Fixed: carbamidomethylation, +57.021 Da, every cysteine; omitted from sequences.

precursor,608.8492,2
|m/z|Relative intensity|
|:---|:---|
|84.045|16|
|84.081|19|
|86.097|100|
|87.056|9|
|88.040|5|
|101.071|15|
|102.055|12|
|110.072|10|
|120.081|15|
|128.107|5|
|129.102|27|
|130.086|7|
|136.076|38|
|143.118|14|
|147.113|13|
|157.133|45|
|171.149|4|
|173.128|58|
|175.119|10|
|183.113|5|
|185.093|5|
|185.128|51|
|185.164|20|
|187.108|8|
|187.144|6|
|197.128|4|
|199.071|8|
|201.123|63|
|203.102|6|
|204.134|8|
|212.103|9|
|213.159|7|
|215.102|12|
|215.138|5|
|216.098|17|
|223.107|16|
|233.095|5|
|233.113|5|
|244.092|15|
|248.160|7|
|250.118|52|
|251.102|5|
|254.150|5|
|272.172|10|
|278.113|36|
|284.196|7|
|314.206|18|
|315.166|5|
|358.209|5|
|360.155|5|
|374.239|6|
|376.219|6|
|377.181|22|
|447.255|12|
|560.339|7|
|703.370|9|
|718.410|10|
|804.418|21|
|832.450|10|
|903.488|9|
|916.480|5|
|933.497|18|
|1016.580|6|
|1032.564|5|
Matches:
1. TVIVTGGNTGIGK (confidence 95%)
Elemental formula: C52H93N15O18; Calculated mass: 1215.6823 Da; Precursor error: +1.3 ppm; Explained intensity: 41%; Order taken from the database: T1-V2, G6-T9, G10-I11
Interpreted peaks: 147.113 y1 | 204.134 y2 | 374.239 y4 | 703.370 y8 | 804.418 y9 | 903.488 y10 | 1016.580 y11 | 201.123 b2 | 314.206 b3 | 129.102 y1-H2O | 130.086 y1-NH3 | 187.108 y2-NH3 | 315.166 y7-NH3++ | 183.113 b2-H2O | 173.128 a2 | 216.098 internal TGG | 84.081 imm(K-NH3) | 86.097 imm(L/I) | 87.056 imm(N)
Likely co-fragmented peptide: ALVTNGTLAQTK, 2+, precursor 608.85. Ions: 185.128 b2 | 248.160 y2 | 284.196 b3 | 376.219 y3 | 447.255 y4 | 560.339 y5 | 718.410 y7 | 832.450 y8 | 933.497 y9 | 1032.564 y10

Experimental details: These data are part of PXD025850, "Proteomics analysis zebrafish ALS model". The sample originates from Danio rerio. Recorded for this sample: material: whole larvae; time: 6 days post fertilization. Digested with trypsin. The mass spectrometer was Q Exactive.